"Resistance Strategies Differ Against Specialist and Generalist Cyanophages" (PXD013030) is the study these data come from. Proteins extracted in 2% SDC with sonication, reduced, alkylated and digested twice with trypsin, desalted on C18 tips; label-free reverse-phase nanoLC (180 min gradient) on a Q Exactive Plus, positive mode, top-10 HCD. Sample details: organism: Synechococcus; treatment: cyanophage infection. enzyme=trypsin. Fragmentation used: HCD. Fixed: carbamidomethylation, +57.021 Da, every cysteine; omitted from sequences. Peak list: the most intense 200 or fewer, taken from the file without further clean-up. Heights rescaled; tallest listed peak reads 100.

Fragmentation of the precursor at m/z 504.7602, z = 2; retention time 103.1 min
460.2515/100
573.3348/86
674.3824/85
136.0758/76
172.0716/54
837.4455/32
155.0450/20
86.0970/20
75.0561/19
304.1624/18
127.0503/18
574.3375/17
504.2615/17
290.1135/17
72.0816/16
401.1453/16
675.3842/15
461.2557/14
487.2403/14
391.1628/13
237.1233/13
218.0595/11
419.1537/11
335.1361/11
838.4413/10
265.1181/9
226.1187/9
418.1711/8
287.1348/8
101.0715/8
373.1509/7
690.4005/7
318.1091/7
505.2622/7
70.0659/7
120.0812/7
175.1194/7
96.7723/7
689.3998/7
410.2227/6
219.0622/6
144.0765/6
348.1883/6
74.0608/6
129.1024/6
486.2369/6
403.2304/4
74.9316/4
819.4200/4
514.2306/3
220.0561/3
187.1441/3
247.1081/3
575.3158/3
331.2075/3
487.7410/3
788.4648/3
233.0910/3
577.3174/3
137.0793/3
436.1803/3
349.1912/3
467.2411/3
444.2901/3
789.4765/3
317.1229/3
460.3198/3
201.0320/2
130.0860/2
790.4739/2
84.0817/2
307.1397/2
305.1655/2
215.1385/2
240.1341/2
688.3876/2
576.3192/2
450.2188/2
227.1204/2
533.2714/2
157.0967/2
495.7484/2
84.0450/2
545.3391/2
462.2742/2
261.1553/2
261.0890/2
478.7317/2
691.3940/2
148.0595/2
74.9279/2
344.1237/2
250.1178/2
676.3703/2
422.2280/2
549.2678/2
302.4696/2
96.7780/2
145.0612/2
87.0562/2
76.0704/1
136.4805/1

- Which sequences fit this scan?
    GNYTLGVRE, probability 0.99

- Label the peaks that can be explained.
  m/z 460.2515: y4
m/z 573.3348: y5
m/z 674.3824: y6
m/z 136.0758: imm. Y
m/z 172.0716: b2
m/z 837.4455: y7
m/z 155.0450: b2-17
m/z 86.0970: imm. L/I
m/z 304.1624: y2
m/z 574.3375: y5 13C
m/z 72.0816: imm. V
m/z 675.3842: y6 13C
m/z 461.2557: y4 13C
m/z 237.1233: YT-28 internal
m/z 419.1537: b4-17
m/z 335.1361: b3
m/z 838.4413: y7 13C
m/z 265.1181: YT internal
m/z 418.1711: b4-18
m/z 287.1348: y2-17
m/z 318.1091: b3-17
m/z 410.2227: y7-18(2+)
m/z 144.0765: a2
m/z 74.0608: imm. T
m/z 129.1024: GV-28 internal
m/z 403.2304: y3
m/z 187.1441: TL-28 internal
m/z 247.1081: YT-18 internal
m/z 137.0793: imm. Y 13C
m/z 436.1803: b4
m/z 467.2411: y8-18(2+)
m/z 317.1229: b3-18
m/z 307.1397: a3
m/z 305.1655: y2 13C
m/z 215.1385: TL internal
m/z 157.0967: GV internal
m/z 495.7484: prec-18(2+)
m/z 84.0450: imm. E-18
m/z 148.0595: y1
m/z 422.2280: b8-18(2+)
m/z 549.2678: b5
m/z 87.0562: imm. N